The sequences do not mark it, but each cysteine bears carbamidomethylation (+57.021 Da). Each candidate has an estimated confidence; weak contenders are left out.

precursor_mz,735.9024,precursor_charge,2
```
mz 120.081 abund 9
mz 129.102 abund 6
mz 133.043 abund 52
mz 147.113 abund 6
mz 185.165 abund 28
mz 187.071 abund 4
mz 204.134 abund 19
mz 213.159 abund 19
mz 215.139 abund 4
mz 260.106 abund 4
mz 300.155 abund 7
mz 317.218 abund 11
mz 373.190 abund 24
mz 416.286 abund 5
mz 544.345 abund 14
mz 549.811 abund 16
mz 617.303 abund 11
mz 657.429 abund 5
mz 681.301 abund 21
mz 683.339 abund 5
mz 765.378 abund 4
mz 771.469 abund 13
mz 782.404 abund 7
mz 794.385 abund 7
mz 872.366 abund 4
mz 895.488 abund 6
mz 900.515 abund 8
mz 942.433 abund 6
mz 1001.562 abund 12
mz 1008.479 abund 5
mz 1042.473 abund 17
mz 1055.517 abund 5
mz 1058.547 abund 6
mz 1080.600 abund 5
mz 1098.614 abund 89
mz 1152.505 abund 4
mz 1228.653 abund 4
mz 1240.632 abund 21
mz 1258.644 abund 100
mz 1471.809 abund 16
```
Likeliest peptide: LVCPTENIGAVIGK
Confidence: almost certain
Modifications: only the fixed ones
Chemical formula: C64H111N17O20S
Precursor error: -0.6 ppm
Order not fixed by the main ion series: L1-V2, G9-A10
Fragment annotation:
ion	m/z
y1-H2O	129.10
immonium C(cam)	133.04
y1	147.11
a2	185.17
y2	204.13
b2	213.16
VC internal	260.11
y3	317.22
b3	373.19
y4	416.29
y6	544.35
y11++	549.81
y7	657.43
y8	771.47
y9	900.52
y10	1001.56
b10	1055.52
y11-H2O	1080.60
y11	1098.61
y12-H2O	1240.63
y12	1258.64

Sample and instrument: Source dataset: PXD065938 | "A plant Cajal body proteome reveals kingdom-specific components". Biological source: Nicotiana benthamiana. The sample: material: leaf nuclear fractions and isolated Cajal bodies; extract: fluorescence-activated sorted nuclei and particles, crosslink reversed; method: label-free, Orbitrap Exploris 480, top20 HCD; pooled peak list. Proteins were subjected to digestion with trypsin. Processing: isotope clusters collapsed and converted to charge 1; other peaks left as measured.